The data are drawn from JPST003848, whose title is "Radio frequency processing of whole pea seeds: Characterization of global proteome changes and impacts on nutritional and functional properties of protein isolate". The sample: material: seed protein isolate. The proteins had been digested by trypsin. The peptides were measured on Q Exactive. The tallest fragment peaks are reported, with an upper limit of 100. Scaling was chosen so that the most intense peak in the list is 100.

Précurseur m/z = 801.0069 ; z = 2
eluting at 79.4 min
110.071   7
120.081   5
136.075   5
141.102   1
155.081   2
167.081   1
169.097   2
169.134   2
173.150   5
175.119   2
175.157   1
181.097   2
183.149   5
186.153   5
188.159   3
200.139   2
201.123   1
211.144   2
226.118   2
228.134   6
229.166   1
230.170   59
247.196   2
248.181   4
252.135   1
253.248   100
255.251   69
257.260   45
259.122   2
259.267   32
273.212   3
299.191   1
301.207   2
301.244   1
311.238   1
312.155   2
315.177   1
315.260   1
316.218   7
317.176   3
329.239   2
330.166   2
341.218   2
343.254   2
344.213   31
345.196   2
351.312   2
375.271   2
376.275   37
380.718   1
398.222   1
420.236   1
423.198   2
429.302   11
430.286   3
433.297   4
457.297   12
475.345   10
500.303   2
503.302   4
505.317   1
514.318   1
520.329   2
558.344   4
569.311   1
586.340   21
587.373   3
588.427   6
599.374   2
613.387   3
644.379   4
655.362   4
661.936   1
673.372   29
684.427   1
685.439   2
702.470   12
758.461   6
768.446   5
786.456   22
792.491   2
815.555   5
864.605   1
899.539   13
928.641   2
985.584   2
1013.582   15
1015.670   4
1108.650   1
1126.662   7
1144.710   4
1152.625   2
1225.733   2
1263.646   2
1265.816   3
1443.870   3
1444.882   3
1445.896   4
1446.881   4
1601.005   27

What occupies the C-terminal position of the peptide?
K, lysine.

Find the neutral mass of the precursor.
Evaluating 2 × (m/z − 1.00728) gives 1599.999 Da.

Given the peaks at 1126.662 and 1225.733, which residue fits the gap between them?
The residue mass of valine (V) is 99.068, which matches the gap of 99.071.

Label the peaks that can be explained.
cleaved tag = 230.17, internal-IES-H2O = 312.16, a1 = 316.22, internal-IES = 330.17, internal-LIN = 341.22, b1 = 344.21, y1 = 376.28, a2 = 429.30, b2 = 457.30, y2 = 475.35, a3 = 558.34, b3-NH3 = 569.31, b3 = 586.34, y3 = 588.43, b4-H2O = 655.36, b4 = 673.37, y4-NH3 = 685.44, y4 = 702.47, a5 = 758.46, b5-H2O = 768.45, b5 = 786.46, precursor-NH3^2+ = 792.49, y5 = 815.56, b6 = 899.54, y6 = 928.64, a7 = 985.58, b7 = 1013.58, y7 = 1015.67, b8-H2O = 1108.65, b8 = 1126.66, y8 = 1144.71, b9 = 1225.73, precursor = 1601.01

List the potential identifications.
{"(+229.16)-NIESLINLVK(+229.16)": "99%"}

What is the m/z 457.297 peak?
The identity of the m/z 457.297 peak is b2: the first 2 residues (NI), charge 1+.

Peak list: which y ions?
y1, y2, y3, y4, y5, y6, y7 and y8.